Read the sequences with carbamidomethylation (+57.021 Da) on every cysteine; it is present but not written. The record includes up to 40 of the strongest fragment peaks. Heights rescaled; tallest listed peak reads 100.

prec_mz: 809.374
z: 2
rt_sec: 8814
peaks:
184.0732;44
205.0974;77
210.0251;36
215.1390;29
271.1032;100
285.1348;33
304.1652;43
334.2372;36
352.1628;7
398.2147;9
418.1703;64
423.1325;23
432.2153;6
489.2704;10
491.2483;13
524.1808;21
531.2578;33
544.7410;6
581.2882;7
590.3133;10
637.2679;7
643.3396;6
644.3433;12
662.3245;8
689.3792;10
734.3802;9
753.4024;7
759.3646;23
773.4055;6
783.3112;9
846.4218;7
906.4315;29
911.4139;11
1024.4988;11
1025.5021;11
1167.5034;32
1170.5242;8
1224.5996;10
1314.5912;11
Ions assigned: 271.1032 [y2] | 418.1703 [y3] | 531.2578 [y4] | 644.3433 [y5] | 759.3646 [y6] | 906.4315 [y7] | 1167.5034 [y9] | 1314.5912 [y10] | 205.0974 [b2] | 304.1652 [b3] | 285.1348 [FH internal] | 423.1325 [CFD internal] | 489.2704 [FDIL internal] | 524.1808 [TCFD internal]
Candidate peptides:
1. FGVFTCFDILFHD, high, 99%
PTMs: only the fixed ones | Molecular formula: C78H104N16O20S | Calculated monoisotopic mass: 1616.7334 Da | Matched intensity: 61% | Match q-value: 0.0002 | From protein: Biotinidase (LOC106570600, A0A1S3M651) | Protein positions: 220-232 | Specificity: one end was not made by the enzyme | Residues the ladder does not order: F1-G2, T5-C6, H12-D13

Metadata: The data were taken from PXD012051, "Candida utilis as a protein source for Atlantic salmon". Source species: Salmo salar. Sample details: material: blood plasma. Digestion protease: trypsin. Instrument: Q Exactive.